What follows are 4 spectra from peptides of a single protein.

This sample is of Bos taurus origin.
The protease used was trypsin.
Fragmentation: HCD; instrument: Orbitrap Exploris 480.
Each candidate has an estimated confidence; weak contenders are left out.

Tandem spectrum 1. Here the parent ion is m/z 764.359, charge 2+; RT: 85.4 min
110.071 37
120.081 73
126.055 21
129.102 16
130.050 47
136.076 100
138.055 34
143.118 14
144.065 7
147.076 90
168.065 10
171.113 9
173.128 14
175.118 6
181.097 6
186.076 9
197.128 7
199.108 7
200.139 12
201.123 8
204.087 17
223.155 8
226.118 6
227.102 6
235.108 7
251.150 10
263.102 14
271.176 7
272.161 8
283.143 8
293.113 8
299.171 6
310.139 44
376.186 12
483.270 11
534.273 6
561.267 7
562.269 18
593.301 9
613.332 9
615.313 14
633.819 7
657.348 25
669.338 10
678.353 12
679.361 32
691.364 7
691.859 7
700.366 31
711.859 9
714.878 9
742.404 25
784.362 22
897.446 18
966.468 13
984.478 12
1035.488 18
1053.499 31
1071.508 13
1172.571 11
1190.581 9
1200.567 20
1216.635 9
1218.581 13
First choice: VFVHGEDLSSFYQ
ID confidence: secure
Runners-up: none in contention
Identified fragments:
immonium H	110.071
immonium F	120.081
y1-NH3	130.050
immonium Y	136.076
y1	147.076
int LS-CO	173.128
int LS	201.123
int SF	235.108
y2-NH3	293.113
y2	310.139
b4	483.270
b6	669.338
b7	784.362
b8	897.446
b9-H2O	966.468
b9	984.478
b10-H2O	1053.499
b10	1071.508
a11	1190.581
b11-H2O	1200.567
b11	1218.581

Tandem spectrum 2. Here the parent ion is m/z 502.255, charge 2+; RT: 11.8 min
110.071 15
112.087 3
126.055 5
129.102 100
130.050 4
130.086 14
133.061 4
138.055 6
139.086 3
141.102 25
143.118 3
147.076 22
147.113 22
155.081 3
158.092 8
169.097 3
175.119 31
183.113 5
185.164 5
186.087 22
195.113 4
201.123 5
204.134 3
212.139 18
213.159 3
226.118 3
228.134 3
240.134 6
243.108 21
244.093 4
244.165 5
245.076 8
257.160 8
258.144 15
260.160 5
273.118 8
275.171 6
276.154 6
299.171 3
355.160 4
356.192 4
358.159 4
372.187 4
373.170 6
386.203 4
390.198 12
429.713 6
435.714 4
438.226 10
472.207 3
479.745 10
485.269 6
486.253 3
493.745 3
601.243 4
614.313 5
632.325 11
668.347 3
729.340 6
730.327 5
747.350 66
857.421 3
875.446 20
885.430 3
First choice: (cam)-AKDELNEK
ID confidence: probable
Runners-up: none in contention
Identified fragments:
y1-H2O	129.102
y1-NH3	130.086
y1	147.113
b2-NH3	240.134
b2	257.160
y2-H2O	258.144
y2	276.154
b3-NH3	355.160
int DEL	358.159
b3	372.187
y3-NH3	373.170
y3	390.198
y7-NH3(2+)	429.713
y7(2+)	438.226
int DELN	472.207
y4-H2O	485.269
y4-NH3	486.253
precursor-NH3(2+)	493.745
b5	614.313
y5	632.325
y6-H2O	729.340
y6-NH3	730.327
y6	747.350
y7	875.446

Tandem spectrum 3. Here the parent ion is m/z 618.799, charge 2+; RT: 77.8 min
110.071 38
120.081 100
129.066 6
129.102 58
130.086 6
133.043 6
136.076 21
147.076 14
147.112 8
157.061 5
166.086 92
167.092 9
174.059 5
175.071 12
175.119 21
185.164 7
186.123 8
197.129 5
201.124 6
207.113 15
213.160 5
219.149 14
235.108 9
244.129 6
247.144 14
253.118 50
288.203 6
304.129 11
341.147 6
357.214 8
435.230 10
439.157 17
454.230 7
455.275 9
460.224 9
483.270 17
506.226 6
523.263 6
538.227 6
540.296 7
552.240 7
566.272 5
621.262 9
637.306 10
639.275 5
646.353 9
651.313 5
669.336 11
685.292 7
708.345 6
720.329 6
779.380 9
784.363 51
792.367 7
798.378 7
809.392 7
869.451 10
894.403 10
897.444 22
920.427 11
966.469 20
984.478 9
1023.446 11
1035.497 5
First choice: VFVHGEDLSSF
ID confidence: secure
Runners-up: none in contention
Identified fragments:
immonium H	110.071
immonium F	120.081
int SS-CO	147.076
int SS-H2O	157.061
y1	166.086
y1 13C	167.092
int SS	175.071
int LS	201.124
a2	219.149
y2-H2O	235.108
b2	247.144
y2	253.118
int HGED	439.157
a4	455.275
b4	483.270
b5	540.296
b6	669.336
b7	784.363
a8	869.451
b8	897.444
b9-H2O	966.469
b9	984.478

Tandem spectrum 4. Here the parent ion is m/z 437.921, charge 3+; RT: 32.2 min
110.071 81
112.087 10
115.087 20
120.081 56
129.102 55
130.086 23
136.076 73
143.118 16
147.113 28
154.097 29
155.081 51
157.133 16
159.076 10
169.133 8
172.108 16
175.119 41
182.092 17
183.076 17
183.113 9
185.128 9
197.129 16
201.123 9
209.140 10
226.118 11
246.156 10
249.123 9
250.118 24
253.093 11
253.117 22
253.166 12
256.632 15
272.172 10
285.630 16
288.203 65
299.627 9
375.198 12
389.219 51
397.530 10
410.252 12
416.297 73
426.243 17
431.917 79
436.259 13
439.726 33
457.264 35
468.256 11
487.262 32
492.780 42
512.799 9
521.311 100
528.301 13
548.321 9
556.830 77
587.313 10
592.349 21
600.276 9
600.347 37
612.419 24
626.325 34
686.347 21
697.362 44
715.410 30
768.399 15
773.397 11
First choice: QAAGLRPSDLRK
ID confidence: secure
Runners-up: none in contention
Identified fragments:
immonium R-NH3	112.087
y1-H2O	129.102
y1-NH3	130.086
y1	147.113
a2	172.108
b2-H2O	182.092
b2-NH3	183.076
y3	416.297
precursor-H2O(3+)	431.917
y7(2+)	436.259
b9-H2O(2+)	439.726
y9-NH3(2+)	512.799
y9(2+)	521.311
y10-NH3(2+)	548.321
y10(2+)	556.830
y11(2+)	592.349
y5-H2O	600.347
y6	715.410

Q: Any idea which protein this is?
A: Retinaldehyde-binding protein 1 (RLBP1, P10123).

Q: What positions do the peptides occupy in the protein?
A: AKDELNEK (48-55), QAAGLRPSDLRK (211-222), VFVHGEDLSSF (266-276), VFVHGEDLSSFYQ (266-278).

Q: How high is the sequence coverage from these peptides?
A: They cover 10% of the protein, 33 of its 317 residues.